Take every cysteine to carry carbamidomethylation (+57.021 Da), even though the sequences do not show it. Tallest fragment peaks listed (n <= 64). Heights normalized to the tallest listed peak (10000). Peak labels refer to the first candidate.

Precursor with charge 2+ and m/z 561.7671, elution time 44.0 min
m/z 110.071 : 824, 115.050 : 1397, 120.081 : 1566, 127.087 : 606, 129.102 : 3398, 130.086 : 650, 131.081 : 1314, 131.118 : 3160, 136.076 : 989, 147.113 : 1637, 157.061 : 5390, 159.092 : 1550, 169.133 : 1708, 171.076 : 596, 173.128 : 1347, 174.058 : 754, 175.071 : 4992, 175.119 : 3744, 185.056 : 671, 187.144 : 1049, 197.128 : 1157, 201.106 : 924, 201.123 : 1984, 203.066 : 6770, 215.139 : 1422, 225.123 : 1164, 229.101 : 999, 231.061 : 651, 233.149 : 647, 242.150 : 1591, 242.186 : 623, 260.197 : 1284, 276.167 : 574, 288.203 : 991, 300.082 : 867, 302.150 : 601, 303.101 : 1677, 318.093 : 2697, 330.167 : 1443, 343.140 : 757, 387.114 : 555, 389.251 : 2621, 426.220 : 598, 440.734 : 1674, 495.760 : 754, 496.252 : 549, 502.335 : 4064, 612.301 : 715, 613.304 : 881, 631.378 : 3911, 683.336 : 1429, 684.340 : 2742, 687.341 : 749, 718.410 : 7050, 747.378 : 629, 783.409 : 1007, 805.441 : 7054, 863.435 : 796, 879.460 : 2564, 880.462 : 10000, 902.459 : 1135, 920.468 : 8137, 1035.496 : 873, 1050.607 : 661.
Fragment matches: 175.119 (y1+ +R); 288.203 (y2+ +I); 389.251 (y3+ +T); 502.335 (y4+ +L); 631.378 (y5+ +E); 718.410 (y6+ +S); 805.441 (y7+ +S); 920.468 (y8+ +D); 1035.496 (y9+ +D); 203.066 (b2+ +SD); 318.093 (b3+ +D); 902.459 (y8-H2O+); 185.056 (b2-H2O+); 300.082 (b3-H2O+); 387.114 (b4-H2O+); 175.071 (a2+); 187.144 (internal LT-CO); 197.128 (internal LT-H2O); 215.139 (internal LT); 231.061 (internal DD); 330.167 (internal SEL)
Candidate sequences:
  SDDSSELTIR (firm, 99%)
Modifications: none; Formula: C44H75N13O21; Calculated monoisotopic mass: 1121.5200 Da; Mass error: -0.4 ppm; Bond coverage: 9 of 9; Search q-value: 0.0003

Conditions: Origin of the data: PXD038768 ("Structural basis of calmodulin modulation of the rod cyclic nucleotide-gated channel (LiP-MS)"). Material from Bos taurus was analysed. The sample: material: rod outer segment membranes. The peptides result from digestion with trypsin. The fragmentation method was HCD, and the measurements were made on Orbitrap Exploris 480.